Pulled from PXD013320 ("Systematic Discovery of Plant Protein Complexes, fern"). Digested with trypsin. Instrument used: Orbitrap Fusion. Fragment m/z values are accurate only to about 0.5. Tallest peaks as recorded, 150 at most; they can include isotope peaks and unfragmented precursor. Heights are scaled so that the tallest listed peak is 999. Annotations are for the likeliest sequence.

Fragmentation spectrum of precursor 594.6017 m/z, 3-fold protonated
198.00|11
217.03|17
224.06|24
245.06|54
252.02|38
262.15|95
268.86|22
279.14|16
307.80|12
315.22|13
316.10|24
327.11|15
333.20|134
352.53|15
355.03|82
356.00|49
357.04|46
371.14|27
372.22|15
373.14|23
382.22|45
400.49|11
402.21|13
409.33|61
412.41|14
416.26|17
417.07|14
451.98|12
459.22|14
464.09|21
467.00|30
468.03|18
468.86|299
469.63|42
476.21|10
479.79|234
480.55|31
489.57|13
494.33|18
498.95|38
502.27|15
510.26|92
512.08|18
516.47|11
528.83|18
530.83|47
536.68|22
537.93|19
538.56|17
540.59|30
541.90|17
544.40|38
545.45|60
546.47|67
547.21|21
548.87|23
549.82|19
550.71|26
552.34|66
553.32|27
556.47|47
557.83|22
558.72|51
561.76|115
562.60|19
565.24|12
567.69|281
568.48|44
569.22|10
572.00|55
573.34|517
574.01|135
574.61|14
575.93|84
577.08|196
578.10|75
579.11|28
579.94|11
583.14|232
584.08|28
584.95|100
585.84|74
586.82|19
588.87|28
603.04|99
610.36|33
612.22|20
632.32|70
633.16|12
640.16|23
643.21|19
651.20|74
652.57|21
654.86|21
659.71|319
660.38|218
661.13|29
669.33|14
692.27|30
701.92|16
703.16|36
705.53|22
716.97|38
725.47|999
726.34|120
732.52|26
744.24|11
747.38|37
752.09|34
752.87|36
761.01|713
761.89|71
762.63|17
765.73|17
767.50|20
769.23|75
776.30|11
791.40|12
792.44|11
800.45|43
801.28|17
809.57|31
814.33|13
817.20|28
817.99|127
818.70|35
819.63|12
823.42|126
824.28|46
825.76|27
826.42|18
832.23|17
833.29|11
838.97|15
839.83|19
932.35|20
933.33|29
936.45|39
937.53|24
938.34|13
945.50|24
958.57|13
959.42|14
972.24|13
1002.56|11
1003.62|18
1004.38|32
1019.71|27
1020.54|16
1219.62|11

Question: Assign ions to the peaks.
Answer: 545.45 (y4) | 632.32 (y5 +S) | 1019.71 (y9) | 510.26 (y9^2) | 603.04 (y11^2 +NA) | 659.71 (y12^2 +N) | 725.47 (y13^2 +M) | 761.01 (y14^2 +A) | 817.99 (y15^2 +N) | 262.15 (b2 +M[+15.9949]N) | 333.20 (b3 +A) | 464.09 (b4 +M) | 692.27 (b6 +NN) | 575.93 (b11^2) | 633.16 (y5+i) | 1020.54 (y9+i)

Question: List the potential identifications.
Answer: M[+15.9949]NAMNNASDNASELKR (prob. 0.99)

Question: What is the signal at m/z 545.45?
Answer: You are looking at y4 at m/z 545.45, which corresponds to the last 4 residues (ELKR), charge 1+.

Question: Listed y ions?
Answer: y4, y5, y9, y11, y12, y13, y14 and y15.

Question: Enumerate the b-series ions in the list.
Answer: b2, b3, b4, b6 and b11.